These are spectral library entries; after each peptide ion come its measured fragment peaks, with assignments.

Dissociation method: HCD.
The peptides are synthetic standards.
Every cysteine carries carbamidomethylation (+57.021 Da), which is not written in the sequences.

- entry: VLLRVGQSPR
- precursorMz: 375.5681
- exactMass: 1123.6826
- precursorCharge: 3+
peak	MZ	Relative intensity	label
1	110.072	42
2	112.087	150	R-NH3 immonium
3	113.071	61
4	115.087	156
5	120.081	216
6	129.103	61
7	136.076	128
8	140.082	111
9	147.113	58
10	158.092	142	y1-NH3
11	173.128	64
12	175.119	342	y1
13	185.106	41
14	185.165	521	a2
15	199.180	231	internal LL-CO
16	211.155	49
17	212.139	92
18	213.160	68	b2
19	227.175	83	internal LL
20	253.166	508
21	255.145	502	y2-NH3
22	260.197	43
23	270.192	119	internal LR
24	272.171	196	y2
25	324.166	41
26	342.177	93	y3-NH3
27	359.204	129	y3
28	366.249	77
29	383.276	101	internal LLR
30	391.717	156	y7-NH3²⁺
31	400.230	140	y7²⁺
32	426.283	51	internal LRVG
33	441.767	52
34	443.310	46
35	448.260	88	y8-NH3²⁺
36	456.772	999	y8²⁺
37	487.263	64	y4
38	504.802	45	y9-NH3²⁺
39	513.314	763	y9²⁺
40	526.347	84
41	527.258	39	y5-NH3
42	539.369	46
43	544.284	503	y5
44	554.342	111
45	573.360	46
46	613.378	200
47	623.361	56
48	624.351	44
49	626.327	57	y6-NH3
50	639.433	66
51	641.372	130
52	643.352	672	y6
53	653.337	51
54	667.425	98
55	726.462	173
56	736.447	45
57	737.437	39
58	740.409	44
59	754.457	89
60	756.437	58
61	765.399	62
62	782.427	298	y7-NH3
63	869.515	54
64	895.510	114	y8-NH3
END
Posterior probability: 99%

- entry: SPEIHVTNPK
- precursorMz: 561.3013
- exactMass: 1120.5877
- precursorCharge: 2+
peak	MZ	Relative intensity	label
1	110.071	63	H immonium
2	129.102	87	y1-H2O
3	147.113	59	y1
4	157.097	287	a2
5	185.092	330	b2
6	199.108	38	internal PE-CO
7	215.140	28
8	226.155	131	y2-H2O
9	227.103	133	internal PE
10	237.135	66	internal HV
11	244.166	522	y2
12	251.150	53	internal IH
13	286.140	36	a3
14	296.124	167	b3-H2O
15	314.135	808	b3
16	340.186	49	internal PEI
17	341.183	48	y3-NH3
18	348.195	239	y6²⁺
19	350.217	35	internal IHV
20	357.214	34
21	358.209	126	y3
22	362.183	32	internal EIH-H2O
23	380.193	52	internal EIH
24	399.224	158	a4
25	404.737	162	y7²⁺
26	408.696	45
27	409.207	50	b4-H2O
28	427.219	138	b4
29	434.214	34
30	442.227	29	y4-NH3
31	452.224	131	internal HVTN
32	459.256	371	y4
33	469.259	113	y8²⁺
34	477.244	35	internal PEIH
35	479.264	31	internal EIHV
36	500.273	30
37	509.278	41
38	517.785	648	y9²⁺
39	536.283	90	a5
40	543.785	34
41	546.269	73	b5-H2O
42	547.289	29
43	552.296	165	precursor-H2O²⁺
44	558.325	442	y5
45	564.278	165	b5
46	565.302	70
47	576.313	31	internal PEIHV
48	635.352	35	a6
49	663.347	140	b6
50	676.341	45
51	677.367	63	y6-H2O
52	678.362	35	y6-NH3
53	694.354	38
54	695.383	999	y6
55	746.385	39	b7-H2O
56	764.397	58	b7
57	791.414	38
58	808.468	338	y7
59	816.389	38
60	850.444	30	a8
61	860.427	75	b8-H2O
62	878.437	150	b8
63	919.500	34	y8-H2O
64	937.511	285	y8
END
Posterior probability: 99%